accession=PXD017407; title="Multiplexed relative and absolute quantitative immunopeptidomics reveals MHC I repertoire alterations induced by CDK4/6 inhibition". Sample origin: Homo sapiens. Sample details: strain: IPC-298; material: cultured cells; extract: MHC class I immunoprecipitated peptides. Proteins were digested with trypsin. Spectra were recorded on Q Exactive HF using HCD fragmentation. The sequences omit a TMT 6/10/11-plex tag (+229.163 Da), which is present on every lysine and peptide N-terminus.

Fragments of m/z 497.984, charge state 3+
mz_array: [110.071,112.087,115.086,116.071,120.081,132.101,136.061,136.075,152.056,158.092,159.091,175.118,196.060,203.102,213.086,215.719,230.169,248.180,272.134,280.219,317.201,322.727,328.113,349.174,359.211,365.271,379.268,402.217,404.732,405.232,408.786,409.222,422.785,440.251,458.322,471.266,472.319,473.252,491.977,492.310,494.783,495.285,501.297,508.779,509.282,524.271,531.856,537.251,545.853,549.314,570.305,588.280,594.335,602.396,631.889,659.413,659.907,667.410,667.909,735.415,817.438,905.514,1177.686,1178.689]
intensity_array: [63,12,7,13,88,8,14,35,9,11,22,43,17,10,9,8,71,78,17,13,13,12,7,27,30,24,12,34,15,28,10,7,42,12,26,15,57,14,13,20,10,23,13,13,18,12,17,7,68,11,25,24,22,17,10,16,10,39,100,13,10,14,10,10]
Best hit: KGLSVFLNR [99%]
Modifications: only the fixed ones | Molecular formula: C63[13C]8H120N16[15N]2O16 | Calculated monoisotopic mass: 1490.9339 Da | Intensity explained: 36% | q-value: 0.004 | Taxon: Homo sapiens | Order not shown by the fragments: none
Peak assignments: imm R-NH3 (112.087) | imm F (120.081) | y1-NH3 (158.092) | y1 (175.118) | cleaved tag (230.169) | y2-NH3 (272.134) | b2++ (322.727) | b3++ (379.268) | b4++ (422.785) | b5++ (472.319) | p-H2O+++ (491.977) | p-NH3+++ (492.310) | b6++ (545.853) | y4 (549.314) | b7++ (602.396) | b8++ (659.413) | y6 (735.415) | y8 (905.514)